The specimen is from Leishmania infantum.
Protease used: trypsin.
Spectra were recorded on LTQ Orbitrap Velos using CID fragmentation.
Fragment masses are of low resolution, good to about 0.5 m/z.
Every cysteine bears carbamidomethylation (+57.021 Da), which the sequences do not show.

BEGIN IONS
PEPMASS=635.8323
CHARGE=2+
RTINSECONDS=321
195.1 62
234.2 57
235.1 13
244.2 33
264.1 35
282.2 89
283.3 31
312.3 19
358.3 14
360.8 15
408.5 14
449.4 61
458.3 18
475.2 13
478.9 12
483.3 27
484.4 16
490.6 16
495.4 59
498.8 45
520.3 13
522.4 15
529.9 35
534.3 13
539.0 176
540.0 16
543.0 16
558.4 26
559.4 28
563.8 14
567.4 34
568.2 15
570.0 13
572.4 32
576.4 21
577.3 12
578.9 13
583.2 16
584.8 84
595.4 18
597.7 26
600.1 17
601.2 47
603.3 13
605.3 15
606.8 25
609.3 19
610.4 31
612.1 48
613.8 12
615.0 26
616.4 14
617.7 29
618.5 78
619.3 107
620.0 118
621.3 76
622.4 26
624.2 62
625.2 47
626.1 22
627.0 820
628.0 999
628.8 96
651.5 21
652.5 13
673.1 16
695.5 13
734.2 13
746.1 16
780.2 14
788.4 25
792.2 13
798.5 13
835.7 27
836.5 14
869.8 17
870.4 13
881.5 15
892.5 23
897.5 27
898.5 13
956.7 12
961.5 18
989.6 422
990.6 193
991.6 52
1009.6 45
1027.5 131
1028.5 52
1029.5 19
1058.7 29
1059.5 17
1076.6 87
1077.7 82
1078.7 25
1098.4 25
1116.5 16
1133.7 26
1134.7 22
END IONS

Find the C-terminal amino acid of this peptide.
Lysine, symbol K.

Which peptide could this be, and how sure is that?
HGSPGPSPAPAAPK (near certain, 99%)

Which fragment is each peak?
mz,ion
244.2,y2
483.3,y5
651.5,y7
892.5,y10
989.6,y11
495.4,y11²⁺
1076.6,y12
539.0,y12²⁺
1133.7,y13
567.4,y13²⁺
195.1,b2
282.2,b3
788.4,b9
1027.5,b12
264.1,b3-H2O
1009.6,b12-H2O
627.0,precursor-H2O²⁺
990.6,y11 isotope
1028.5,b12 isotope
1134.7,y13 isotope

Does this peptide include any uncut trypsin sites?
None.

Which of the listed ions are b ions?
b2, b3, b9 and b12.

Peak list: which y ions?
y2, y5, y7, y10, y11, y12 and y13.

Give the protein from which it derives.
Mkiaa0324_protein-like_protein (LINF_360068000, A0A6L0XUB1), residues 412 to 425.